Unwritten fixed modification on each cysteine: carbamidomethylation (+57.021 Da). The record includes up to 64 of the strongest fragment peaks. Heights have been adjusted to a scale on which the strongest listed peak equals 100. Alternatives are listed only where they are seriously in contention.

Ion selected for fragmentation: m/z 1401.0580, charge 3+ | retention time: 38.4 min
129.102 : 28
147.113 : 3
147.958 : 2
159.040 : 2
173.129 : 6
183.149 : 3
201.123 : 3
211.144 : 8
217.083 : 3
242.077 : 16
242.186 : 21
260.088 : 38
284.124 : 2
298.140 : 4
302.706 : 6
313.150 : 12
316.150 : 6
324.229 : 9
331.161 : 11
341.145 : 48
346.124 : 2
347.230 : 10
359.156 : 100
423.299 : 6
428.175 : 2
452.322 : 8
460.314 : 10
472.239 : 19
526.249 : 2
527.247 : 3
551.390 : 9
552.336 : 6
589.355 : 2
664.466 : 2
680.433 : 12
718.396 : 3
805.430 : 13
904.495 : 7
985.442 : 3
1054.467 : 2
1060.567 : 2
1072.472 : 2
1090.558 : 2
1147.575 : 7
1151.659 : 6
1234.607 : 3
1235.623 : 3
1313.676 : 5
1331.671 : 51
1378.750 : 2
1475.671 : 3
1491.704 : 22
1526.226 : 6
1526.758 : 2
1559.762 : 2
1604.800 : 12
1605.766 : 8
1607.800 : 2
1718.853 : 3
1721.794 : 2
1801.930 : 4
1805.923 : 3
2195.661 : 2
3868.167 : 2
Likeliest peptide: [Carbamyl]-DTVIKPLLVEPEGLEKETTFNSLLCPSGGEVSEELSLK
How sure: 40%
Runners-up: anything else (60%)
Assignments:
359.156 b3
1331.671 y13
341.145 b3-H2O
260.088 b2
129.102 y1-H2O
1491.704 y14
242.186 y2-H2O
472.239 b4
242.077 b2-H2O
805.430 y7
1604.800 y15
331.161 a3
347.230 y3
460.314 y4
324.229 PLL internal
452.322 IKPL internal
211.144 PL internal
1147.575 y11
904.495 y8
552.336 PLLVE internal
316.150 EVS internal
173.129 TV-CO internal
1151.659 b10
423.299 PLLV internal
1313.676 y13-H2O
298.140 EVS-H2O internal
147.113 y1
527.247 PSGGEV internal
201.123 TV internal
1234.607 y12
217.083 SE internal
718.396 y6
183.149 PL-CO internal
589.355 y5
1090.558 y10
428.175 PSGGE internal
284.124 PEG internal
159.040 b1
346.124 SEE internal
526.249 PEGLE internal

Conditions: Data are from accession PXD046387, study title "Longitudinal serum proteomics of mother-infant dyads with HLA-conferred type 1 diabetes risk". organism=Homo sapiens. Sample details: material: serum; clinical group: HLA-conferred type 1 diabetes risk. Enzyme: trypsin. Spectra from Q Exactive HF, fragmentation method HCD.